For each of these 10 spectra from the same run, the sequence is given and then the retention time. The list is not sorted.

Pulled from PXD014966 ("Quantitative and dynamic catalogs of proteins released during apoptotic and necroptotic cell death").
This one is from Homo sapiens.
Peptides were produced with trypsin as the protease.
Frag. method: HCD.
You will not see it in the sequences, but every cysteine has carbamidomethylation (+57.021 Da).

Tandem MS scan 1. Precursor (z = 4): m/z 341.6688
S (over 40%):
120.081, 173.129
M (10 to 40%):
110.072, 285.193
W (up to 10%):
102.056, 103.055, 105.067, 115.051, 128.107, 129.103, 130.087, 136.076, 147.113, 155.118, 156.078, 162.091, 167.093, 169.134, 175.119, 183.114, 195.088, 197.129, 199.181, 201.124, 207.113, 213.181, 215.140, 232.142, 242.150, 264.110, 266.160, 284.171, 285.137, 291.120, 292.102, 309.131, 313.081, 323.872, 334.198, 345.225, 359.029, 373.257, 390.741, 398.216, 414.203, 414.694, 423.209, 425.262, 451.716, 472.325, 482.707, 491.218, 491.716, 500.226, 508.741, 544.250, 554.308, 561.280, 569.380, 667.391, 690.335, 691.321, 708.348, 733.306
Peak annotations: 147.113 [y(1) +K] | 284.171 [y(2) +H] | 398.216 [y(3) +N] | 561.280 [y(4) +Y] | 708.348 [y(5) +F] | 423.209 [y(6)²⁺ +H] | 451.716 [y(7)²⁺ +G] | 508.741 [y(8)²⁺ +N] | 129.103 [y(1)-H2O] | 130.087 [y(1)-NH3] | 266.160 [y(2)-H2O] | 544.250 [y(4)-NH3] | 691.321 [y(5)-NH3] | 414.694 [y(6)-NH3²⁺] | 500.226 [y(8)-NH3²⁺] | 207.113 [a(2)] | 167.093 [internal GH-CO] | 173.129 [internal SI-CO] | 183.114 [internal SI-H2O] | 195.088 [internal GH] | 201.124 [internal SI] | 285.137 [internal HF] | 309.131 [internal NGH] | 110.072 [imm H] | 120.081 [imm F] | 136.076 [imm Y]
Possible sequences:
* FSINGHFYNHK	99%
RT: 43.9 min

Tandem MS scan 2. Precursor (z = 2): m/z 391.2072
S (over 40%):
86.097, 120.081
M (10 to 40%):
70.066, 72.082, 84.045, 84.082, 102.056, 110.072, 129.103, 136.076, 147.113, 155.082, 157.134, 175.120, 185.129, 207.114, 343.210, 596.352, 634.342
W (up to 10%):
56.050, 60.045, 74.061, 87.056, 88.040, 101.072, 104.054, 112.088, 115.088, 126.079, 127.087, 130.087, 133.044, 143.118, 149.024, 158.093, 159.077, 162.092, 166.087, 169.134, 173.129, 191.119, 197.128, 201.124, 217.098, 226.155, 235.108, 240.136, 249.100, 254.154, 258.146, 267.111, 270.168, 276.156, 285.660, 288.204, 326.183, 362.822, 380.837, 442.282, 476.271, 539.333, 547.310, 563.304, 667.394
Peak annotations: 147.113 [y(1) +K] | 276.156 [y(2) +E] | 476.271 [y(4) +SI] | 547.310 [y(5) +A] | 634.342 [y(6) +S] | 235.108 [b(2) +FS] | 129.103 [y(1)-H2O] | 130.087 [y(1)-NH3] | 258.146 [y(2)-H2O] | 217.098 [b(2)-H2O] | 207.114 [a(2)] | 159.077 [internal SA] | 173.129 [internal SI-CO] | 201.124 [internal SI] | 60.045 [imm S] | 84.045 [imm E-H2O] | 84.082 [imm K-NH3] | 86.097 [imm L/I] | 102.056 [imm E] | 120.081 [imm F]
Possible sequences:
* FSASIEK	98%
Further peaks fit a co-eluting peptide: LAGPVPAR (2+, m/z 390.74): 175.120 [y(1)] | 185.129 [b(2)] | 343.210 [y(3)] | 442.282 [y(4)] | 539.333 [y(5)] | 596.352 [y(6)] | 667.394 [y(7)]
RT: 32.2 min

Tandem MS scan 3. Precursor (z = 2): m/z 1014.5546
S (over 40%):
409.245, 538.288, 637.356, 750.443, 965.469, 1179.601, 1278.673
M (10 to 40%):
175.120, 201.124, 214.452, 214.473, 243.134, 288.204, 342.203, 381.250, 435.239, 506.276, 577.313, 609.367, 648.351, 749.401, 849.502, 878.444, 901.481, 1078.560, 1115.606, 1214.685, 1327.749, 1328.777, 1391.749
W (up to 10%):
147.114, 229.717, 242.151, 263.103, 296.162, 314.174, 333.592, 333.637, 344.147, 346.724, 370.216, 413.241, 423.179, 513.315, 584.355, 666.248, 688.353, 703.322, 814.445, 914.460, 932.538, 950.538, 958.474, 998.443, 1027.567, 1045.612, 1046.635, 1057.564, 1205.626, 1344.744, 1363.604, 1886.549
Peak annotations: 175.120 [y(1) +R] | 288.204 [y(2) +L] | 435.239 [y(3) +M(+15.99)] | 506.276 [y(4) +A] | 577.313 [y(5) +A] | 648.351 [y(6) +A] | 749.401 [y(7) +T] | 878.444 [y(8) +E] | 965.469 [y(9) +S] | 1078.560 [y(10) +L] | 1179.601 [y(11) +T] | 1278.673 [y(12) +V] | 1391.749 [y(13) +I] | 296.162 [b(3) +(-17.03)-QLA] | 409.245 [b(4) +L] | 538.288 [b(5) +E] | 637.356 [b(6) +V] | 750.443 [b(7) +I] | 849.502 [b(8) +V] | 513.315 [y(5)-CH4SO] | 584.355 [y(6)-CH4SO] | 814.445 [y(8)-CH4SO] | 901.481 [y(9)-CH4SO] | 1115.606 [y(11)-CH4SO] | 932.538 [b(9)-H2O] | 381.250 [a(4)] | 201.124 [internal VT] | 243.134 [internal LE] | 314.174 [internal ALE] | 342.203 [internal LEV] | 413.241 [internal ALEV]
Possible sequences:
* (-17.03)-QLALEVIVTLSETAAAM(+15.99)LR	99%
RT: 101.2 min

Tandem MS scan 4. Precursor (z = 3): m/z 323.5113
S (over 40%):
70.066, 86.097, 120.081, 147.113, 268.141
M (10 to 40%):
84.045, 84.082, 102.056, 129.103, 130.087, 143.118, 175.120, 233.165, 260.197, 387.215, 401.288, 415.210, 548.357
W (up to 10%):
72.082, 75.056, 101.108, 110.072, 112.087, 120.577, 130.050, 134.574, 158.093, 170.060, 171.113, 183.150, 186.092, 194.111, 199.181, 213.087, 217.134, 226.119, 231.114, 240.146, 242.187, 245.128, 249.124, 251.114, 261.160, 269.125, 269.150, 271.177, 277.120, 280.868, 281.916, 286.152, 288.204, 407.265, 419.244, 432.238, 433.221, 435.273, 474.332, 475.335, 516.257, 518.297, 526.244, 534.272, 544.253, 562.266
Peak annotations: 147.113 [y(1) +K] | 260.197 [y(2) +L] | 407.265 [y(3) +F] | 286.152 [b(2) +ER] | 433.221 [b(3) +F] | 562.266 [b(4) +E] | 129.103 [y(1)-H2O] | 130.087 [y(1)-NH3] | 242.187 [y(2)-H2O] | 518.297 [y(4)-H2O] | 268.141 [b(2)-H2O] | 269.125 [b(2)-NH3] | 134.574 [b(2)-H2O²⁺] | 415.210 [b(3)-H2O] | 544.253 [b(4)-H2O] | 102.056 [a(1)] | 534.272 [a(4)] | 233.165 [internal FL-CO] | 249.124 [internal FE-CO] | 261.160 [internal FL] | 277.120 [internal FE] | 84.045 [imm E-H2O] | 84.082 [imm K-NH3] | 86.097 [imm L/I] | 101.108 [imm K] | 112.087 [imm R-NH3] | 120.081 [imm F]
Possible sequences:
* ERFEFLK	99%
RT: 54.0 min

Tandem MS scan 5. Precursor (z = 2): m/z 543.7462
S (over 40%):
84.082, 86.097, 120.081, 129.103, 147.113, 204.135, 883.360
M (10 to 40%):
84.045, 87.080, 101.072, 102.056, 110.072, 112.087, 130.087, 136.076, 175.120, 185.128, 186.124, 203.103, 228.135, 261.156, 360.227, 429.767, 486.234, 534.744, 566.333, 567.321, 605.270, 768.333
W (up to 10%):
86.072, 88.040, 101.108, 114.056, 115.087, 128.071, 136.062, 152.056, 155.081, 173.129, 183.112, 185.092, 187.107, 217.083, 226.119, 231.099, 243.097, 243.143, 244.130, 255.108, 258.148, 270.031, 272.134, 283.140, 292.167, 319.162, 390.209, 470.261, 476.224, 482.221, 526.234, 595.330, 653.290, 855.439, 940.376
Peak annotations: 147.113 [y(1) +K] | 204.135 [y(2) +G] | 319.162 [y(3) +D] | 482.221 [y(4) +Y] | 486.234 [y(8)²⁺] | 272.134 [b(2) +DR] | 476.224 [b(4) +GF] | 605.270 [b(5) +E] | 768.333 [b(6) +Y] | 883.360 [b(7) +D] | 940.376 [b(8) +G] | 129.103 [y(1)-H2O] | 130.087 [y(1)-NH3] | 186.124 [y(2)-H2O] | 187.107 [y(2)-NH3] | 255.108 [b(2)-NH3] | 88.040 [a(1)] | 534.744 [prec-H2O²⁺] | 84.045 [imm E-H2O] | 84.082 [imm K-NH3] | 101.108 [imm K] | 102.056 [imm E] | 112.087 [imm R-NH3] | 120.081 [imm F] | 136.076 [imm Y]
Possible sequences:
* DRGFEYDGK	99%
RT: 26.0 min

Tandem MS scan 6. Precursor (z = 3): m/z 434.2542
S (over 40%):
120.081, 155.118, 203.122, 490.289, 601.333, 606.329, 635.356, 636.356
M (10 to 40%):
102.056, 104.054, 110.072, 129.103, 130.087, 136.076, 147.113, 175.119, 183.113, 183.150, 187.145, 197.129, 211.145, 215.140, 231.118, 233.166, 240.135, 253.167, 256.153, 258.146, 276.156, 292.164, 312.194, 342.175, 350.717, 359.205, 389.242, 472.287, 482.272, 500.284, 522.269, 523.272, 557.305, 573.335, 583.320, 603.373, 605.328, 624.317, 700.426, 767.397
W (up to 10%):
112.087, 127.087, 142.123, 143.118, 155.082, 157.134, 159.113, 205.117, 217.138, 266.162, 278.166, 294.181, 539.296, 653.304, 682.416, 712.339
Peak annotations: 147.113 [y(1) +K] | 276.156 [y(2) +E] | 389.242 [y(3) +I] | 490.289 [y(4) +T] | 603.373 [y(5) +L] | 700.426 [y(6) +P] | 350.717 [y(6)²⁺] | 500.284 [b(4)] | 601.333 [b(5) +T] | 129.103 [y(1)-H2O] | 130.087 [y(1)-NH3] | 258.146 [y(2)-H2O] | 682.416 [y(6)-H2O] | 253.167 [b(2)-NH3] | 127.087 [b(2)-NH3²⁺] | 482.272 [b(4)-H2O] | 583.320 [b(5)-H2O] | 292.164 [b(5)-H2O²⁺] | 472.287 [a(4)] | 573.335 [a(5)] | 294.181 [internal TPL-H2O] | 312.194 [internal TPL] | 102.056 [imm E] | 112.087 [imm R-NH3]
Possible sequences:
* LRETTPLTIEK	99%
RT: 45.3 min

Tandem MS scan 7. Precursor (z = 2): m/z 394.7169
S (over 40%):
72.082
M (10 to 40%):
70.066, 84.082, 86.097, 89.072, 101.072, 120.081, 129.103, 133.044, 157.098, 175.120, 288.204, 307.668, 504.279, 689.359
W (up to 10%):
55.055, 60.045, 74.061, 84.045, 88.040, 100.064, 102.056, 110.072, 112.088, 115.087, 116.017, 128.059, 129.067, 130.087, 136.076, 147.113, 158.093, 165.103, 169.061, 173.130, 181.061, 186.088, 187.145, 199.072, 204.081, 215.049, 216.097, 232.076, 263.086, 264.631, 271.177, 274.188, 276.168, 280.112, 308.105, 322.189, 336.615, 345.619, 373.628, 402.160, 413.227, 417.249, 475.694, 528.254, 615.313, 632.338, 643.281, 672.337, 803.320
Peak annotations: 175.120 [y(1) +R] | 288.204 [y(2) +I] | 417.249 [y(3) +E] | 504.279 [y(4) +S] | 632.338 [y(5) +Q] | 689.359 [y(6) +G] | 157.098 [b(2) +VG] | 158.093 [y(1)-NH3] | 271.177 [y(2)-NH3] | 615.313 [y(5)-NH3] | 307.668 [y(5)-H2O²⁺] | 672.337 [y(6)-NH3] | 129.103 [a(2)] | 186.088 [internal GQ] | 216.097 [internal QS] | 402.160 [internal GQSE] | 60.045 [imm S] | 72.082 [imm V] | 84.045 [imm E-H2O] | 86.097 [imm L/I] | 101.072 [imm Q] | 102.056 [imm E] | 112.088 [imm R-NH3]
Possible sequences:
* VGQSEIR	99%
RT: 16.1 min

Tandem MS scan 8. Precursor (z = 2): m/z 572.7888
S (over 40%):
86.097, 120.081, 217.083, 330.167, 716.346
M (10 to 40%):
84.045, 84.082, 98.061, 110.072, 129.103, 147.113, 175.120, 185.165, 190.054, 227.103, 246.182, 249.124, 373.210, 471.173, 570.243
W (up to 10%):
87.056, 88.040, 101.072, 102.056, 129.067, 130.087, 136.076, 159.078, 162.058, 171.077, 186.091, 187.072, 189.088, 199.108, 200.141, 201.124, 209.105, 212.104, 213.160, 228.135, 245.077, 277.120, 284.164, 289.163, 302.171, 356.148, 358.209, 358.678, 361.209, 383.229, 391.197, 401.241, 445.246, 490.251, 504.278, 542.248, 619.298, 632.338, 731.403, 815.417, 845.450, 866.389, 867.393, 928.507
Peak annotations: 147.113 [y(1) +K] | 246.182 [y(2) +V] | 361.209 [y(3) +D] | 490.251 [y(4) +E] | 619.298 [y(5) +E] | 716.346 [y(6) +P] | 358.678 [y(6)²⁺] | 815.417 [y(7) +V] | 928.507 [y(8) +L] | 217.083 [b(2) +TD] | 330.167 [b(3) +L] | 129.103 [y(1)-H2O] | 130.087 [y(1)-NH3] | 189.088 [a(2)] | 302.171 [a(3)] | 185.165 [internal LV-CO] | 199.108 [internal PE-CO] | 213.160 [internal LV] | 227.103 [internal PE] | 245.077 [internal ED] | 356.148 [internal PEE] | 471.173 [internal PEED] | 570.243 [internal PEEDV] | 84.045 [imm E-H2O] | 84.082 [imm K-NH3] | 86.097 [imm L/I] | 88.040 [imm D] | 102.056 [imm E]
Possible sequences:
* TDLVPEEDVK	99%
RT: 47.4 min

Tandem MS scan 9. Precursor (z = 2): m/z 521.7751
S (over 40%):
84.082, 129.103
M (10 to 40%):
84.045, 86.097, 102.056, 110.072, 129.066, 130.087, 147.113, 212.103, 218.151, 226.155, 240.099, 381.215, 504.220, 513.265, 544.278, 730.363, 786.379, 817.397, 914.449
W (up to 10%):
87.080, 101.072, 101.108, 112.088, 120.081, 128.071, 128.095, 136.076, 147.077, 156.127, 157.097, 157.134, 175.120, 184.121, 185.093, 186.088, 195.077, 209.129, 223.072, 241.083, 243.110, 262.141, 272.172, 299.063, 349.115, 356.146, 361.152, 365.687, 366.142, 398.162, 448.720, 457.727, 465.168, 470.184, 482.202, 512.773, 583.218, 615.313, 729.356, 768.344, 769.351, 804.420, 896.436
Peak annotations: 147.113 [y(1) +K] | 262.141 [y(2) +D] | 730.363 [y(6)] | 365.687 [y(6)²⁺] | 817.397 [y(7) +S] | 914.449 [y(8) +P] | 457.727 [y(8)²⁺] | 226.155 [b(2) +KP] | 896.436 [b(8)] | 448.720 [b(8)²⁺] | 129.103 [y(1)-H2O] | 130.087 [y(1)-NH3] | 209.129 [b(2)-NH3] | 101.108 [a(1)] | 512.773 [prec-H2O²⁺] | 513.265 [prec-NH3²⁺] | 356.146 [internal PEE] | 84.045 [imm E-H2O] | 84.082 [imm K-NH3] | 86.097 [imm L/I] | 102.056 [imm E]
Possible sequences:
* KPSPEELDK	99%
RT: 17.4 min

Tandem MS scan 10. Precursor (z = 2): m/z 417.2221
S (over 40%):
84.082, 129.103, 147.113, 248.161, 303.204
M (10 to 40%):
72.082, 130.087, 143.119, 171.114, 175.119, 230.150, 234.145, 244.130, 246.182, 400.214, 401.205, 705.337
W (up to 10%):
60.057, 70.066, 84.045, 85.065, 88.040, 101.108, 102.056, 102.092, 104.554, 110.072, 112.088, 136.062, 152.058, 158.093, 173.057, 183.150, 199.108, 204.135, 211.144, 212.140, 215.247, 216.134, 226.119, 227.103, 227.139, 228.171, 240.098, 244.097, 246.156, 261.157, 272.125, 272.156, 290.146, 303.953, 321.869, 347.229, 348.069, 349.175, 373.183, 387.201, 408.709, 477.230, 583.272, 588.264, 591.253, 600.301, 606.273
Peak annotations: 147.113 [y(1) +K] | 234.145 [y(2) +S] | 349.175 [y(3) +D] | 477.230 [y(4) +Q] | 606.273 [y(5) +E] | 705.337 [y(6) +V] | 228.171 [b(2) +KV] | 600.301 [b(5) +EQD] | 129.103 [y(1)-H2O] | 130.087 [y(1)-NH3] | 216.134 [y(2)-H2O] | 588.264 [y(5)-H2O] | 211.144 [b(2)-NH3] | 583.272 [b(5)-NH3] | 101.108 [a(1)] | 408.709 [prec-NH3²⁺] | 72.082 [imm V] | 84.045 [imm E-H2O] | 84.082 [imm K-NH3] | 88.040 [imm D] | 102.056 [imm E]
Possible sequences:
* KVEQDSK	99%
RT: 0.9 min